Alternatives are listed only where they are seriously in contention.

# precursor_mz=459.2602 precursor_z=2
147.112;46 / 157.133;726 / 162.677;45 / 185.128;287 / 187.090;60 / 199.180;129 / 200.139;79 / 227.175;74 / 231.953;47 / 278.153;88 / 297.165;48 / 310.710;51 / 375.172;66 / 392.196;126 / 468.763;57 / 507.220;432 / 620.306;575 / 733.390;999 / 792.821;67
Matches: {"ALLLDNMK": 0.99}
Mods: none
Molecular formula: C40H72N10O12S
Calculated monoisotopic mass: 916.5052 Da
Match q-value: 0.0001
Protein: Anterior gradient protein 2 homolog (AGR2, O95994)
Termini: one end was not made by the enzyme
Order taken from the database: A1-L2
Interpreted peaks: {"y1": 147.11, "a2": 157.13, "b2": 185.13, "LL-CO internal": 199.18, "LL internal": 227.18, "y2": 278.15, "y3-NH3": 375.17, "y3": 392.20, "y4": 507.22, "y5": 620.31, "y6": 733.39}

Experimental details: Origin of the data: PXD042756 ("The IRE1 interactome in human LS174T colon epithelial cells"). Origin (species): Homo sapiens. Experimental condition: strain: LS174T; material: colon epithelial cell line. Peptides were produced with trypsin as the protease. Instrument used: Q Exactive. Fragment m/z values are singly charged equivalents where a charge could be assigned, and as recorded otherwise.